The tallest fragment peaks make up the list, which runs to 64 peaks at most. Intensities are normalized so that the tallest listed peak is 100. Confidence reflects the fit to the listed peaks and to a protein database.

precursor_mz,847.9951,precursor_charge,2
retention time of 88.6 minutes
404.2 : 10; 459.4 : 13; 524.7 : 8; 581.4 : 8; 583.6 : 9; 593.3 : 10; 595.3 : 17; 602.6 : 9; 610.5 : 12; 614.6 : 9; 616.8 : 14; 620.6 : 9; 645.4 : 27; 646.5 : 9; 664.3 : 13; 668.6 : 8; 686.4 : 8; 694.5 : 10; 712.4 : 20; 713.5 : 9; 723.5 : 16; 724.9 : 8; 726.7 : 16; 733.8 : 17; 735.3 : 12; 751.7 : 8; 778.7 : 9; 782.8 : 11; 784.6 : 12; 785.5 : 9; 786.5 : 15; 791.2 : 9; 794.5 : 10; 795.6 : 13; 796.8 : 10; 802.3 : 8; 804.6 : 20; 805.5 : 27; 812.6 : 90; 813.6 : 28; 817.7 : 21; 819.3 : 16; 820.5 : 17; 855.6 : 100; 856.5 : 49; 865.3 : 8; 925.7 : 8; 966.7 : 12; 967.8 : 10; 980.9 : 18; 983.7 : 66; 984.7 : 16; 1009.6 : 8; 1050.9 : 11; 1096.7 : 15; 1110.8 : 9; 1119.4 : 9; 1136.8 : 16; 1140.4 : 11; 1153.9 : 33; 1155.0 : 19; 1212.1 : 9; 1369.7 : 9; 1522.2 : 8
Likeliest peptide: LLVSEGLQPLGEK[Carbamyl]LR - strong, 85%; none of these - very weak, 15%
Theoretical neutral mass: 1693.9727 Da
Precursor mass error: +1.8 ppm
Cleavages seen: 8 of 14
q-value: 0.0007
Residues the ladder does not order: S4-E5, P9-L10, G11-E12, K13-R15
Ions assigned:
| m/z | ion |
|---|---|
| 459.4 | y3 |
| 581.4 | b6-H2O |
| 645.4 | y5 |
| 646.5 | y5 13C |
| 694.5 | b7-H2O |
| 712.4 | b7 |
| 713.5 | b7 13C |
| 735.3 | y13(2+) |
| 855.6 | y7 |
| 856.5 | y7 13C |
| 966.7 | y8-NH3 |
| 983.7 | y8 |
| 984.7 | y8 13C |
| 1096.7 | y9 |
| 1153.9 | y10 |
| 1155.0 | y10 13C |
| 1369.7 | y12 |

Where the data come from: Species listed for the study: Triticum aestivum and [Pennisetum] glaucum subsp. monodii. The sample: extract: total protein, SDS-PAGE pre-fractionated, in-gel tryptic digest. Proteolytic enzyme: trypsin. The peptide ions were fragmented by CID; the mass spectrometer was LTQ Orbitrap Elite. The fragment scans are low resolution (about ±0.5 m/z).